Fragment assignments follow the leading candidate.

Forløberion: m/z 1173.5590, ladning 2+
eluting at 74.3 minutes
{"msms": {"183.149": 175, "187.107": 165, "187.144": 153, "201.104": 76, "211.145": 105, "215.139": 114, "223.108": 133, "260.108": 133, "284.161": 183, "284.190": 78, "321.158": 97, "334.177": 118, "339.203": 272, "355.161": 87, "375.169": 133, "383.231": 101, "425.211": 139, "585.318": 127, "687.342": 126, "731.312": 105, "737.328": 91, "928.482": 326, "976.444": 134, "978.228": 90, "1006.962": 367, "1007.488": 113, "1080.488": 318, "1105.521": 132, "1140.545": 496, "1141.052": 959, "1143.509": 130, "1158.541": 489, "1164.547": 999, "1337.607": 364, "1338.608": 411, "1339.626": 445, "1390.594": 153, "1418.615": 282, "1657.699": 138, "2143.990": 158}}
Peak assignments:
m/z 425.211: y3
m/z 687.342: y5
m/z 928.482: y7
m/z 1337.607: y11
m/z 1006.962: y17^2
m/z 1080.488: y18^2
m/z 187.107: b2
m/z 334.177: b3
m/z 1418.615: b13
m/z 321.158: y2-17
m/z 1657.699: y14-17
m/z 1164.547: prec-18^2
m/z 339.203: PIQ internal
m/z 1338.608: y11 13C
First choice: SVFPIQSYSGNSELQYVSYR, carrying a sodium ion in place of a proton (+21.982 Da) at an undetermined site (confidence 40%) or something unlisted (confidence 60%)
Neutral mass: 2345.103 Da

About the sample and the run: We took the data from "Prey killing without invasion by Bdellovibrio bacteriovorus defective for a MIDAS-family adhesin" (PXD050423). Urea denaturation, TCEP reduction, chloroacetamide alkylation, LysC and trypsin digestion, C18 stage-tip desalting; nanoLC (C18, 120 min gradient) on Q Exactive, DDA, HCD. Sample details: organism: Escherichia coli prey with Bdellovibrio bacteriovorus predator; strain: B. bacteriovorus HD100 Δbd0875 on E. coli S17-1; material: empty bdelloplasts enriched by Percoll gradient; genotype: predator deletion of bd0875 (MIDAS adhesin). Proteins were digested with trypsin. The peptide ions were fragmented by HCD; the mass spectrometer was Q Exactive.